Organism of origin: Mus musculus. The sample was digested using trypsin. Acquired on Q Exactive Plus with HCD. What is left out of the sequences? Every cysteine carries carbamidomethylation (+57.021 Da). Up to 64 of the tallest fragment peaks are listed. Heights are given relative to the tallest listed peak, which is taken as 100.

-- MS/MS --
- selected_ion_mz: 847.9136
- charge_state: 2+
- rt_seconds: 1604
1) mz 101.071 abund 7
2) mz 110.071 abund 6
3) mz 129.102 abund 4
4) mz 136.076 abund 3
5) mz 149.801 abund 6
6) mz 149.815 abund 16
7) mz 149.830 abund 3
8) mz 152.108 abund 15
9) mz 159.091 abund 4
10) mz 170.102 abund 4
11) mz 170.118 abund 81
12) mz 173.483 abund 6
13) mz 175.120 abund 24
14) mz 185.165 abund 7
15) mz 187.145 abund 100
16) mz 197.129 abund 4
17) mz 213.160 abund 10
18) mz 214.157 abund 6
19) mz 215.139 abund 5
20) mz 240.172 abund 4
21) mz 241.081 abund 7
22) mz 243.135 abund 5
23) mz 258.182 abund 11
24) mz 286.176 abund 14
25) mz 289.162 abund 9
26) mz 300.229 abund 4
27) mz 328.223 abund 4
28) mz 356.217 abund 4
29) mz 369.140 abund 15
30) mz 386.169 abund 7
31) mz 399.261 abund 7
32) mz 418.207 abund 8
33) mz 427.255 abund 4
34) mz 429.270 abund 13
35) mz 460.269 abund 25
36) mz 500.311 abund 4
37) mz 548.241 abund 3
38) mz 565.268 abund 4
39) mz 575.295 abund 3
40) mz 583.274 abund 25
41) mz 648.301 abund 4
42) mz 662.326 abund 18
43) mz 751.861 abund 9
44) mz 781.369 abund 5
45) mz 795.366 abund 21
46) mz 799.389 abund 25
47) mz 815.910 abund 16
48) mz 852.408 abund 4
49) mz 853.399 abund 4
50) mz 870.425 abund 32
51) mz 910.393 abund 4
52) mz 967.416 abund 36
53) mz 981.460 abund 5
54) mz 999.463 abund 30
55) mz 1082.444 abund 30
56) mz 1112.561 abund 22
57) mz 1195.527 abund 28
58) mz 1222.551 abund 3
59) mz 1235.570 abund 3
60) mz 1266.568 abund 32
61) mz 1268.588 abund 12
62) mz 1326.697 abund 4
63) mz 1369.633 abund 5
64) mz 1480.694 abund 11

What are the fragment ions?
175.120 = y1, 289.162 = y2, 418.207 = y3, 648.301 = y5, 795.366 = y6, 910.393 = y7, 967.416 = y8, 1082.444 = y9, 1195.527 = y10, 1266.568 = y11, 1480.694 = y12, 215.139 = b2, 429.270 = b3, 500.311 = b4, 197.129 = b2-H2O, 751.861 = b13-H2O^2, 187.145 = a2, 258.182 = int. K[+86.0368]A-CO, 286.176 = int. K[+86.0368]A, 300.229 = int. IK[+86.0368]-CO, 328.223 = int. IK[+86.0368], 399.261 = int. IK[+86.0368]A

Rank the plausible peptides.
TIK[+86.0368]ALDGDFTEENR
Certainty: 0.90
Other contenders: none

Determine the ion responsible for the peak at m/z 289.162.
Ion: y2. m/z: 289.162. Corresponds to the last 2 residues (NR), charge 1+.

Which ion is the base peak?
The ion a2 gives the peak at m/z 187.145; it corresponds to the first 2 residues (TI), charge 1+, minus CO.

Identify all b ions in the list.
b2, b3 and b4.